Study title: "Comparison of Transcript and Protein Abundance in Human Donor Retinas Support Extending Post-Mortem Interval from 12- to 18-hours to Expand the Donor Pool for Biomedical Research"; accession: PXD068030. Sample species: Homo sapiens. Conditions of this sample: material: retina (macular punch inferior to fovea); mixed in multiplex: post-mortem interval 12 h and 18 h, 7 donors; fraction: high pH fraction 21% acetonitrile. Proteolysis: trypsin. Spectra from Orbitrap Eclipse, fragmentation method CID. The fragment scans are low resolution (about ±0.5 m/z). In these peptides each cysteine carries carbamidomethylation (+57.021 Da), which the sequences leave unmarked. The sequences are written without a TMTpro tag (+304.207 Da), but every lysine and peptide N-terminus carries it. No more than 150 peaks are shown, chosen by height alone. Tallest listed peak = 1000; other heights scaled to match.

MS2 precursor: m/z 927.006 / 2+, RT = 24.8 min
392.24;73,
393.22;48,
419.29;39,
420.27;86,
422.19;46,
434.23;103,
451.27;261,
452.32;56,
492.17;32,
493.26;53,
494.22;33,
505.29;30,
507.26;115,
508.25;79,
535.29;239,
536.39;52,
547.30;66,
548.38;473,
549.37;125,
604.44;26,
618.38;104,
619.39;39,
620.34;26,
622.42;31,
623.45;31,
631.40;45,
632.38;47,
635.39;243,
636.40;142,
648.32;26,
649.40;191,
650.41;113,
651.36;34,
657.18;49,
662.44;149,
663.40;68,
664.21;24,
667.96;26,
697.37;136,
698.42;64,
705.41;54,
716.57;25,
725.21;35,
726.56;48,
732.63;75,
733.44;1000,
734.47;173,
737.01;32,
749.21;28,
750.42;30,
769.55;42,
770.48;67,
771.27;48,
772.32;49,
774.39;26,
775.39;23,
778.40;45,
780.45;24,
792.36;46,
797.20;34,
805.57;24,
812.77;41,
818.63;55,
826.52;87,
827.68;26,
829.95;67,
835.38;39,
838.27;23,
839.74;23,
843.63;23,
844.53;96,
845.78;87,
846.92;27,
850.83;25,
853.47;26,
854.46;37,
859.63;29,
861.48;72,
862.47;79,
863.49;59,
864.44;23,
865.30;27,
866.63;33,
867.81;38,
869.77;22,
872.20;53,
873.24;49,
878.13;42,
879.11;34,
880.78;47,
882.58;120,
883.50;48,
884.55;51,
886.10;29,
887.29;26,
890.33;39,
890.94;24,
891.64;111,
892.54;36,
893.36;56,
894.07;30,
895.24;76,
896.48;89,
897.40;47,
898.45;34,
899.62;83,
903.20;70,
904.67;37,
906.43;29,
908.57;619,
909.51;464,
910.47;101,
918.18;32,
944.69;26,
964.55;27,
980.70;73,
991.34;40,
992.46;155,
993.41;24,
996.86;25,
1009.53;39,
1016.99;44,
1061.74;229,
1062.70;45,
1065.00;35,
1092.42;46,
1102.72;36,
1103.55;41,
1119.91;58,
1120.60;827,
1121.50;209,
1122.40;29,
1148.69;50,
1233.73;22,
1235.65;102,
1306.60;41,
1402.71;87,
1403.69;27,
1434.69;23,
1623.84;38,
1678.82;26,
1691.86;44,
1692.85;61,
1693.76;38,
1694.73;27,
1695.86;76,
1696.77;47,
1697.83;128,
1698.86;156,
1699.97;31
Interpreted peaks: 451.27 [y1 +K] | 636.40 [y3 +GQ] | 733.44 [y4 +P] | 861.48 [y5 +Q] | 1061.74 [y7 +EA] | 1148.69 [y8 +S] | 1235.65 [y9 +S] | 1306.60 [y10 +A] | 1434.69 [y11 +Q] | 419.29 [b1 +N] | 547.30 [b2 +Q] | 618.38 [b3 +A] | 705.41 [b4 +S] | 792.36 [b5 +S] | 992.46 [b7 +EA] | 1120.60 [b8 +Q] | 1402.71 [b11 +PGQ] | 434.23 [y1-NH3] | 844.53 [y5-NH3] | 774.39 [b5-H2O] | 1103.55 [b8-NH3] | 452.32 [y1 M+1] | 734.47 [y4 M+1] | 993.41 [b7 M+1] | 1062.70 [y7 M+1] | 1121.50 [b8 M+1] | 1403.69 [b11 M+1]
What it could be:
1. NQASSEAQPGQK [99%]
Modified residues: only the fixed ones | Chemical formula: C65[13C]14H131N19[15N]4O27 | Monoisotopic mass: 1851.9936 Da | Share of listed intensity explained: 34% | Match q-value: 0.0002 | Precursor neutral mass: 1851.997 Da